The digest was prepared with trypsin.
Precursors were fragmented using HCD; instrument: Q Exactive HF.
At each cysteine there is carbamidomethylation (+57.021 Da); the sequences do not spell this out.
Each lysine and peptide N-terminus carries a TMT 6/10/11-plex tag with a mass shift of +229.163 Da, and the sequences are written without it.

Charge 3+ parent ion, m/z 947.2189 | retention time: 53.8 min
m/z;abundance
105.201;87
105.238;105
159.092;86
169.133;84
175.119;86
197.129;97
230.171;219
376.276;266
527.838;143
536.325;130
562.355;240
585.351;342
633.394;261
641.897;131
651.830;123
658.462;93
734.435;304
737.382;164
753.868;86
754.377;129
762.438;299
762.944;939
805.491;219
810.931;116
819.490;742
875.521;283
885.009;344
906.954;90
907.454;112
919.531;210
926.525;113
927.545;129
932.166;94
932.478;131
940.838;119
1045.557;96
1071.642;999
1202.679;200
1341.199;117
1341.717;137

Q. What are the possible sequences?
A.
  AKPALDDLGQGLMPVLEAWK (secure, 99%)

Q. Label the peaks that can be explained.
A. W immonium (159.092), internal PV-CO (169.133), internal PV (197.129), tag ion (230.171), y1 (376.276), b6(2+) (527.838), y7(2+) (536.325), y2 (562.355), b7(2+) (585.351), y3 (633.394), b8(2+) (641.897), b2 (658.462), b10(2+) (734.435), y4 (762.438), b11(2+) (762.944), b12(2+) (819.490), y5 (875.521), b13(2+) (885.009), y7 (1071.642), y8 (1202.679)